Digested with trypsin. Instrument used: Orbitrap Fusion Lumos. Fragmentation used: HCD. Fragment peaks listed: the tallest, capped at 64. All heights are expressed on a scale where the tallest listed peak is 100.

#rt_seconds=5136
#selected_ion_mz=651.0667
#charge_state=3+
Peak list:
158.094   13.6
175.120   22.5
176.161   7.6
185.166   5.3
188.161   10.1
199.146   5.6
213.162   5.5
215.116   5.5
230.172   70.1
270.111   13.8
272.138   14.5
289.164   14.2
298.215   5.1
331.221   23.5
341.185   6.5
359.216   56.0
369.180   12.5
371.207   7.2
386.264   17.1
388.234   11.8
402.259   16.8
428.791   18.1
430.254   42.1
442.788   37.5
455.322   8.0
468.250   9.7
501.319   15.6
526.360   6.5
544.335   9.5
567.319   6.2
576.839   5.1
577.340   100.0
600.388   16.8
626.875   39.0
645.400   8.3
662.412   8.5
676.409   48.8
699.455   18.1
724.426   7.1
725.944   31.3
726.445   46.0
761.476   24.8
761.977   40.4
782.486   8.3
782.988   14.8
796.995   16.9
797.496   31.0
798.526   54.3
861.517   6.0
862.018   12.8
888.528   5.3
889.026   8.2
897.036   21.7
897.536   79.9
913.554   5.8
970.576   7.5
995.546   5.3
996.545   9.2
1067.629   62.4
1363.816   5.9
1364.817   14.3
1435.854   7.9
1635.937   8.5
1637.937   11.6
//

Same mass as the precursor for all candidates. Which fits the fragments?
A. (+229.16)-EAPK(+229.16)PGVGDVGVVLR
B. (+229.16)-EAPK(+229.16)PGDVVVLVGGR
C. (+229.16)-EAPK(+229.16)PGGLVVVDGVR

(+229.16)-EAPK(+229.16)PGDVVVLVGGR, choice B.

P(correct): 0.99
Labelled peaks: 158.094 y1-NH3; 175.120 y1; 185.166 internal-VL-CO; 199.146 internal-VV; 213.162 internal-VL; 215.116 y2-NH3; 230.172 whole tag; 270.111 internal-PGD; 272.138 y3-NH3; 289.164 y3; 298.215 internal-VVV; 331.221 a1; 359.216 b1; 369.180 internal-PGDV; 371.207 y4-NH3; 388.234 y4; 402.259 a2; 430.254 b2; 442.788 b4++; 455.322 internal-PK(+229.16); 468.250 internal-PGDVV; 501.319 y5; 526.360 internal-APK(+229.16); 567.319 internal-PGDVVV; 577.340 b7++; 600.388 y6; 626.875 b8++; 676.409 b9++; 699.455 y7; 724.426 internal-PK(+229.16)PGD; 725.944 b10++; 726.445 b10++ isotope; 761.476 y13++; 761.977 y13++ isotope; 782.486 b11++; 782.988 b11++ isotope; 796.995 y14++; 797.496 y14++ isotope; 798.526 y8; 913.554 y9; 970.576 y10; 1067.629 y11